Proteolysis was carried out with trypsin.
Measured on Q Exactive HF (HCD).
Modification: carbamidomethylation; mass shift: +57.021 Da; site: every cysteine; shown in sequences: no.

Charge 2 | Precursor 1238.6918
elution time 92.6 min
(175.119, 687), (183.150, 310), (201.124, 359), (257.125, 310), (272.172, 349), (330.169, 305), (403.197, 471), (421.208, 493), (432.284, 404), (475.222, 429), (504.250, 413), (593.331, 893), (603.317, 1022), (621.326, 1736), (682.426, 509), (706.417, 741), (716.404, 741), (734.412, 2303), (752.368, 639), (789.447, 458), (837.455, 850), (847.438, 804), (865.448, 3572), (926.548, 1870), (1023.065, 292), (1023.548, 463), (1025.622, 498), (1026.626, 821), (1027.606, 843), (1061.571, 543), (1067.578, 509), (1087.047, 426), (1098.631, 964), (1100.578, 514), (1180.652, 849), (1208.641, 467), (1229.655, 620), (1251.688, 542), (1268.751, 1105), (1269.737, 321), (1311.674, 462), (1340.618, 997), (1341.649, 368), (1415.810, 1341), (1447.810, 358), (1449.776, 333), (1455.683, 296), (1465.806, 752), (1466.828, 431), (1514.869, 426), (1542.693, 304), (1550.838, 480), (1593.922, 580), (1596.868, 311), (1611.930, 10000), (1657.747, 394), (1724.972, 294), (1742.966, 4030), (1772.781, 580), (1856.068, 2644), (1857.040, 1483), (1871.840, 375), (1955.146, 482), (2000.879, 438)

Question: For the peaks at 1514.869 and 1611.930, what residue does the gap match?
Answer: The spacing comes out at 97.061. That corresponds to proline (P), residue mass 97.053.

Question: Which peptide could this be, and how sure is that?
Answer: KYETVIMPVFGIATPFHIATIK, confident, 99%

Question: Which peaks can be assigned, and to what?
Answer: y15 (1611.930) | y16 (1742.966) | b7 (865.448) | y17 (1856.068) | b6 (734.412) | y8 (926.548) | b5 (621.326) | y13 (1415.810) | y12 (1268.751) | b5-H2O (603.317) | y10 (1098.631) | a5 (593.331) | a7 (837.455) | a10 (1180.652) | y9 (1027.606) | b7-H2O (847.438) | a6 (706.417) | b6-H2O (716.404) | y15-H2O (1593.922) | b9 (1061.571) | b20-NH3++ (1100.578) | y6 (682.426) | b3 (421.208) | y18 (1955.146) | b14 (1550.838) | b3-H2O (403.197) | b10 (1208.641) | y14 (1514.869) | b4-H2O (504.250) | y4 (432.284) | internal TV (201.124) | b13 (1449.776) | internal ETV (330.169) | y16-H2O (1724.972) | b18++ (1023.065)